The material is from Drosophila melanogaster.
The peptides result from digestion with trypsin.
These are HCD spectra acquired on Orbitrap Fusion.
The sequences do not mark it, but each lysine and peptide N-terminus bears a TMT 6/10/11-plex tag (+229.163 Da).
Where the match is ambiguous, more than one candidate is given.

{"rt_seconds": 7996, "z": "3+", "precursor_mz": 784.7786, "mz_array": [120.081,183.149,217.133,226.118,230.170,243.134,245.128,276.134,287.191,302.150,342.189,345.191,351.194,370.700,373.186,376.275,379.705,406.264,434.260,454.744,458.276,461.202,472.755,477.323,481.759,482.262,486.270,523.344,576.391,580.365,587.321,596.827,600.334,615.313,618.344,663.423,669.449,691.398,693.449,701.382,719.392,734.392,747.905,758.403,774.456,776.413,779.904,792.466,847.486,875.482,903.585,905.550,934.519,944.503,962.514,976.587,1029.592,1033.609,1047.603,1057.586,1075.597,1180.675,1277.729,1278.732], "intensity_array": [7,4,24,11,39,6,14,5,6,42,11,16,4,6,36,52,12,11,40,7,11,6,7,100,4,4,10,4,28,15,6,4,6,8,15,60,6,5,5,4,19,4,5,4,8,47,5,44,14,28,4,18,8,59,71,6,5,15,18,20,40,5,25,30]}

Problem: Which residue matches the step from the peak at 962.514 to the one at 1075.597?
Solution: That is a gap of 113.083, so it matches leucine or isoleucine (L/I) (residue mass 113.084).

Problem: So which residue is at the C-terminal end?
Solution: K, that is, lysine.

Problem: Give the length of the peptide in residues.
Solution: Peptide length = 19 residues.

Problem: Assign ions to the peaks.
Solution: y1 at 376.275, y2 at 477.323, y3 at 576.391, y4 at 663.423, y5 at 792.466, y6 at 905.550, y7 at 976.587, y8 at 1033.609, y9 at 1180.675, y10 at 1277.729, b1 at 287.191, b2 at 434.260, b4 at 618.344, b5 at 719.392, b6 at 776.413, b7 at 875.482, b8 at 962.514, b9 at 1075.597, y5-H2O at 774.456, b4-H2O at 600.334, b5-H2O at 701.382, b6-H2O at 758.403, b8-H2O at 944.503, b9-H2O at 1057.586, a2 at 406.264, a5 at 691.398, a7 at 847.486, a8 at 934.519, a9 at 1047.603, internal FP-CO at 217.133, internal LE at 243.134, internal FP at 245.128, internal FGA at 276.134, internal PFG at 302.150, internal PFGA at 373.186, internal PFGAL at 486.270, internal PFGALE at 615.313, imm F at 120.081, intact tag at 230.170, y10 isotope at 1278.732

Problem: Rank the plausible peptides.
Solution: GFPSTGVSIPFGALESVTK [0.99]

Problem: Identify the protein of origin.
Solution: Probable cytochrome P450 6d5 (Cyp6d5, Q9VFP1), residues 29 to 47.

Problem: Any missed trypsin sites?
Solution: None present.